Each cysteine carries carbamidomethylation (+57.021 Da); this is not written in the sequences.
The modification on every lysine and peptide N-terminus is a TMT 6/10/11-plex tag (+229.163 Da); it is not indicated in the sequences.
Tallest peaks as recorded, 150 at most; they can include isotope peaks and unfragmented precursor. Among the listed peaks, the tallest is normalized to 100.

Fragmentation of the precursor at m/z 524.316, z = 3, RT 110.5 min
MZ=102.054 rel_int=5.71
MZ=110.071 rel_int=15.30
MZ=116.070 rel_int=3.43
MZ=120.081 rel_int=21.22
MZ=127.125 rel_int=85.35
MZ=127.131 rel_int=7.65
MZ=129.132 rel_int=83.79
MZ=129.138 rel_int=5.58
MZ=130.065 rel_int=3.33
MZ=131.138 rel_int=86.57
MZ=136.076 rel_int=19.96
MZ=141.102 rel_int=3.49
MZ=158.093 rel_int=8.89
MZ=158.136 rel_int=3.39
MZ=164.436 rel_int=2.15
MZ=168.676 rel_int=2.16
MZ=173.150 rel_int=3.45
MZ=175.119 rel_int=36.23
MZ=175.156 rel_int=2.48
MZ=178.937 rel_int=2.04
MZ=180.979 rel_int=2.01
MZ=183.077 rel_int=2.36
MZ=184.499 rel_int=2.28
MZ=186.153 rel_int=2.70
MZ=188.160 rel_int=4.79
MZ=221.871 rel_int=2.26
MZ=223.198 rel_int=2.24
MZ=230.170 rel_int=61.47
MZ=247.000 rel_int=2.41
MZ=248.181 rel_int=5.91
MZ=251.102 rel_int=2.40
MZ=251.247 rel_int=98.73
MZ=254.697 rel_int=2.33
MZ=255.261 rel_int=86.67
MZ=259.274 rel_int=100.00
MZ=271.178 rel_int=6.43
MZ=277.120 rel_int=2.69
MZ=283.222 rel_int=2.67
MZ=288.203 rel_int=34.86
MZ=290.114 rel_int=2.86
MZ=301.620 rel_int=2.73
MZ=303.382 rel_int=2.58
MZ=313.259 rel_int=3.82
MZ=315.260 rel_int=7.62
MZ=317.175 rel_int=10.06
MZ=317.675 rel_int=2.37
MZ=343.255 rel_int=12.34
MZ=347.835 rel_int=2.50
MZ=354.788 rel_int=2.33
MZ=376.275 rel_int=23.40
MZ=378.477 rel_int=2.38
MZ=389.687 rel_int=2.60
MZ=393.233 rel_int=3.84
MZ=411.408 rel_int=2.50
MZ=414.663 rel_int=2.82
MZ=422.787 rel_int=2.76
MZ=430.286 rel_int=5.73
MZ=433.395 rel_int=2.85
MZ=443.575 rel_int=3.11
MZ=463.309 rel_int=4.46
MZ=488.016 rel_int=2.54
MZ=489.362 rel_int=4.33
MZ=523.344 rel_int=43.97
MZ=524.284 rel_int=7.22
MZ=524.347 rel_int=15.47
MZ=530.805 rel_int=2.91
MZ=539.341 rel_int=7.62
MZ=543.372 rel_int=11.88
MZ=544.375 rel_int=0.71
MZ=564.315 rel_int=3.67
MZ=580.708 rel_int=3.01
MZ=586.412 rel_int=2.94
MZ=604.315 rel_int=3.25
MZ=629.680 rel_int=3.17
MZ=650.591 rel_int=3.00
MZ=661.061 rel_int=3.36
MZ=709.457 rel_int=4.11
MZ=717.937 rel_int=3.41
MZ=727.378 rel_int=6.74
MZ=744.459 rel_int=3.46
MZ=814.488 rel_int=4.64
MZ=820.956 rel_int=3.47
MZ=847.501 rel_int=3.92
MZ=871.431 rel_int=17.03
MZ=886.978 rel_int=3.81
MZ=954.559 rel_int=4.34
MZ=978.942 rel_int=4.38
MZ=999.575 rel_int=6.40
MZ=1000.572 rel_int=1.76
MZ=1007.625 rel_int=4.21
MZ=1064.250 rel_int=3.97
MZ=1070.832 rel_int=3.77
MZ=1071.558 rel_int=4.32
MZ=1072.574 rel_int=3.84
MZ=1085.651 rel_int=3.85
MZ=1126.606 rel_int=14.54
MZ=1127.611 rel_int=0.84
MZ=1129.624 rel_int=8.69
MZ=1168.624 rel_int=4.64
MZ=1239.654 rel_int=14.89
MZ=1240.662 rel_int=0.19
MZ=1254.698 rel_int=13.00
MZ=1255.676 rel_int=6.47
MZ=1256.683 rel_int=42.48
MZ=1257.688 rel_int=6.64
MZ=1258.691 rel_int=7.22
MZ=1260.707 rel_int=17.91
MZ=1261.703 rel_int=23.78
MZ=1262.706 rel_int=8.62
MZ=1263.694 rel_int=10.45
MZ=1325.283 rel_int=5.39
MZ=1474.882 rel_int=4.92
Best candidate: IKGSYFEIR
Confidence: 99%
Molecular formula: C68[13C]8H121N15[15N]2O18
Calculated mass: 1569.9285 Da
Bond coverage: 6 of 8
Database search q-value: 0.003
Protein match: EF-hand domain-containing protein (MGAL_10B044847, A0A8B6BEK1)
Taxon: Mytilus galloprovincialis
Measured neutral mass: 1569.926 Da
Fragment assignments: 131.14 reporter | 127.13 reporter | 129.13 reporter | 230.17 cleaved tag | 175.12 y1 | 288.20 y2 | 120.08 immonium F | 136.08 immonium Y | 871.43 y7 | 343.26 b1 | 158.09 y1-NH3 | 127.13 reporter | 315.26 a1 | 727.38 y5 | 271.18 y2-NH3 | 102.05 immonium E | 129.14 reporter | 1007.63 b5 | 564.32 y4 | 422.79 b4++

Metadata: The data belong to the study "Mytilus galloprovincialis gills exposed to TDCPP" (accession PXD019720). Taxonomy: Mytilus galloprovincialis. enzyme=trypsin. The instrument in this experiment was LTQ Orbitrap Elite.